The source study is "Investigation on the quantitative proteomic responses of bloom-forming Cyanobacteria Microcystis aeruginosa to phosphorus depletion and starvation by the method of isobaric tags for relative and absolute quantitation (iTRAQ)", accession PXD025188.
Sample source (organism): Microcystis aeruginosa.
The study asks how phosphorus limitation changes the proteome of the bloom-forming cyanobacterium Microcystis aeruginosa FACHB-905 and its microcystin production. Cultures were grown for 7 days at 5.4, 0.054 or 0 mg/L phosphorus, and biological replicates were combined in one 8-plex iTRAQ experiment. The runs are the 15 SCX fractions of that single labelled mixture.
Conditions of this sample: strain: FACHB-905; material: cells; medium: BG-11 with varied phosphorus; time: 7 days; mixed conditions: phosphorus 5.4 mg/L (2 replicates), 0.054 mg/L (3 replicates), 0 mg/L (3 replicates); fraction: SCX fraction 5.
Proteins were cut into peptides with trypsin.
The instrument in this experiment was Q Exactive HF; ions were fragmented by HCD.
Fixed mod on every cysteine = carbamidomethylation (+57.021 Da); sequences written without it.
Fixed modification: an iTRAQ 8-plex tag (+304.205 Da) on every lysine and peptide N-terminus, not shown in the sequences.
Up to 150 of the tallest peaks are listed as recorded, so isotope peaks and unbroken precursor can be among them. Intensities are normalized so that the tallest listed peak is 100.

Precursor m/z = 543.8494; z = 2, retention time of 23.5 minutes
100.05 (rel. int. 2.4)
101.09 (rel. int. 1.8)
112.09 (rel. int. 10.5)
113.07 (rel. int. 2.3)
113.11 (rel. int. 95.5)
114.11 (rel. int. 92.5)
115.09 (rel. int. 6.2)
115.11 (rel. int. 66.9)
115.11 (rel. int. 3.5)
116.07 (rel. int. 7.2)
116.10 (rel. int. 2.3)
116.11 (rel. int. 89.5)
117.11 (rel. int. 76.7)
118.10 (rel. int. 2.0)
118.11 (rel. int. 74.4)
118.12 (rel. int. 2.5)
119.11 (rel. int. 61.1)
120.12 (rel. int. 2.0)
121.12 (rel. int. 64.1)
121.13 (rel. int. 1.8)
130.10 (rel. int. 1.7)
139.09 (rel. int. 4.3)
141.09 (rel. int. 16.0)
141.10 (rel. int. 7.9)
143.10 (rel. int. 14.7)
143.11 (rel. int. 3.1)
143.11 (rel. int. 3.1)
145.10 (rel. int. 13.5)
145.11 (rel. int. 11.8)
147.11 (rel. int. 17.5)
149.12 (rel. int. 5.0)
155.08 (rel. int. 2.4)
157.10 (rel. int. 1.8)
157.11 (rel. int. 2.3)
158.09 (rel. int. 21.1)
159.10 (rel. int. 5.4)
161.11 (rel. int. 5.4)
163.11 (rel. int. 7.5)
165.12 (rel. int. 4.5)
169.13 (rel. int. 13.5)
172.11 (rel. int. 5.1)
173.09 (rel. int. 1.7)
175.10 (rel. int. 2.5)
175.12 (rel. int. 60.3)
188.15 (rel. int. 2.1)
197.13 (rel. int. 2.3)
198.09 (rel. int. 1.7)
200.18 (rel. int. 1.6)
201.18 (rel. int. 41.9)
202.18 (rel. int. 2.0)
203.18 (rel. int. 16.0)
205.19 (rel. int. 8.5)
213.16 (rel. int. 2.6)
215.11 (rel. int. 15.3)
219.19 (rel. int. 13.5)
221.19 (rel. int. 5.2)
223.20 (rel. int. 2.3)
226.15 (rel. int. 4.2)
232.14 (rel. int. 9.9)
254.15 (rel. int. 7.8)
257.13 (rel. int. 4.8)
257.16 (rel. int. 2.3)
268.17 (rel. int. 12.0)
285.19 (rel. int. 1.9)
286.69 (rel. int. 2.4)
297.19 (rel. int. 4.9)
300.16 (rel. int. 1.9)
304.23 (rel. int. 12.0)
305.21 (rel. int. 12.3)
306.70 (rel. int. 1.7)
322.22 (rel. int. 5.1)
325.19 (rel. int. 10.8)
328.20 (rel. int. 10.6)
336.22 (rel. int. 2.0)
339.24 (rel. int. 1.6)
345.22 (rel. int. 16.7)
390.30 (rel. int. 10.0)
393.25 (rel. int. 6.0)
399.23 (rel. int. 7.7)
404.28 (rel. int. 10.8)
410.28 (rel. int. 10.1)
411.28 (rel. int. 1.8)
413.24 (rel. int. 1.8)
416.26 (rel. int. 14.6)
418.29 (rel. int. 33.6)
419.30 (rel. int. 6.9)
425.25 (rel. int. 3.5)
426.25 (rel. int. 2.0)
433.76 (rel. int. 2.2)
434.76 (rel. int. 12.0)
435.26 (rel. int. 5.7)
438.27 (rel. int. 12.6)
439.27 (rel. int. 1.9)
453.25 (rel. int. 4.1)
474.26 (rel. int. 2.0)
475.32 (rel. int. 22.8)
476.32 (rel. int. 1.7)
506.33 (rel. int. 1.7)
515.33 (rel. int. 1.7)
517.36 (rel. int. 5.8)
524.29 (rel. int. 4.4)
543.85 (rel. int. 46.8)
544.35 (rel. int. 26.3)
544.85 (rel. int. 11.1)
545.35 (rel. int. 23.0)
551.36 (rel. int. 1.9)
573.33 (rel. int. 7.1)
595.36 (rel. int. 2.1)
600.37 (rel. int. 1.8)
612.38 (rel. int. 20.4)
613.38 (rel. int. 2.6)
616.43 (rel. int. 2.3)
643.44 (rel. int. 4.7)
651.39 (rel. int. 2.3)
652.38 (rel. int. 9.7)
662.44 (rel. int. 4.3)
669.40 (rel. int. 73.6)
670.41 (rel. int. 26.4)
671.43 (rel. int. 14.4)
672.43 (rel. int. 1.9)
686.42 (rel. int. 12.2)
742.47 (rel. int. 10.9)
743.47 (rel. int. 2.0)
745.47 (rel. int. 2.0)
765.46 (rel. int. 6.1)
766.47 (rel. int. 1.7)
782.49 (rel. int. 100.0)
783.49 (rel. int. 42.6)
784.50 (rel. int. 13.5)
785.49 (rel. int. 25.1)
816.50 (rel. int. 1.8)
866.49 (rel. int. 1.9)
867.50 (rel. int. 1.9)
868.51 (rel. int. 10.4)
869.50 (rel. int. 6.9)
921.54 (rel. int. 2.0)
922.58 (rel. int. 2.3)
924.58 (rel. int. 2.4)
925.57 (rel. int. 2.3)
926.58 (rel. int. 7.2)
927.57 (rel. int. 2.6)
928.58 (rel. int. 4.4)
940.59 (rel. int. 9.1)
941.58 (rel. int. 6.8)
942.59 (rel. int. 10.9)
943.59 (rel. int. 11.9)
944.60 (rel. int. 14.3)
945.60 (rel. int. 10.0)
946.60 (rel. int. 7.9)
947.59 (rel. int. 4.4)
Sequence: LGPVALGR - 99%
Elemental formula: C42[13C]7H87N14[15N]O12
Calculated monoisotopic mass: 1085.6864 Da
Error: -2.0 ppm
Bond coverage: 7 of 7
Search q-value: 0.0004
Taxon: Microcystis aeruginosa
Neutral mass: 1085.684 Da
Stretches of unproven order: none
Annotation:
m/z 113.11: reporter ion
m/z 114.11: reporter ion
m/z 116.11: reporter ion
m/z 117.11: reporter ion
m/z 118.11: reporter ion
m/z 669.40: y7
m/z 115.11: reporter ion
m/z 121.12: reporter ion
m/z 119.11: reporter ion
m/z 175.12: y1
m/z 543.85: prec++
m/z 418.29: b1
m/z 670.41: y7 iso1
m/z 544.35: prec++ iso1
m/z 475.32: b2
m/z 158.09: y1-NH3
m/z 612.38: y6
m/z 345.22: y3
m/z 215.11: y2-NH3
m/z 416.26: y4
m/z 671.43: b4
m/z 438.27: internal-PVALG
m/z 268.17: internal-PVA
m/z 544.85: prec++ iso2
m/z 742.47: b5
m/z 325.19: internal-GPVA
m/z 328.20: y3-NH3
m/z 112.09: immonium R-NH3
m/z 390.30: a1
m/z 232.14: y2
m/z 652.38: y7-NH3
m/z 254.15: internal-GPV
m/z 399.23: y4-NH3
m/z 419.30: b1 iso1
m/z 643.44: a4
m/z 115.11: reporter ion
m/z 613.38: y6 iso1
m/z 118.12: reporter ion
m/z 157.11: y1-H2O
m/z 116.10: reporter ion
m/z 595.36: y6-NH3
m/z 743.47: b5 iso1
m/z 118.10: reporter ion
m/z 120.12: reporter ion
m/z 439.27: internal-PVALG iso1
m/z 672.43: b4 iso1
m/z 476.32: b2 iso1
m/z 515.33: y5
m/z 306.70: y6++